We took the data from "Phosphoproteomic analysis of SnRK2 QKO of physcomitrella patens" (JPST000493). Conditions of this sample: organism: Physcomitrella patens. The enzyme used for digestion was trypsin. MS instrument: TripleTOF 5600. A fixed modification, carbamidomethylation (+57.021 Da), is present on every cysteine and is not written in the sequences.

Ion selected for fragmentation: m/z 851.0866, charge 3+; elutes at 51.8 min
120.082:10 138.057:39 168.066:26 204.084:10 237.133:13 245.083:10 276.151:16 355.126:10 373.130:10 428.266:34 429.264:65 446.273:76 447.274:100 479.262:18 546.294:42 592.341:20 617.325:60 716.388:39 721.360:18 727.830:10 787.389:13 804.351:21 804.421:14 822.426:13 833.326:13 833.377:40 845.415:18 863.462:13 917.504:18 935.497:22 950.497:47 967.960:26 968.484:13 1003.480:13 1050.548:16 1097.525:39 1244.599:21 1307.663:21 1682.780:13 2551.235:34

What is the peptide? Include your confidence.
{"HVEIIETIDEQFM[Oxidation]SFVAGNVEK": 0.99}

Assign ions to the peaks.
617.325 y(6), 950.497 y(9), 546.294 y(5), 1097.525 y(10), 716.388 y(7), 2551.235 precursor, 967.960 b(16)++, 1307.663 b(11), 1244.599 y(11), 592.341 b(5), 917.504 b(8)-H2O, 479.262 b(4), 845.415 precursor-NH3+++, 1050.548 b(9), 276.151 y(2), 804.421 b(7)-H2O, 822.426 b(7), 1003.480 b(17)++, 863.462 y(8), 237.133 b(2), 120.082 imm. F

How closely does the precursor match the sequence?
The mass error is +2.6 ppm, as the calculated m/z is 851.0843.

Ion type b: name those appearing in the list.
b2, b4, b5, b7, b9, b11, b16 and b17.

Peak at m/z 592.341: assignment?
For m/z 592.341, the assignment is b(5): the first 5 residues (HVEII), charge 1+.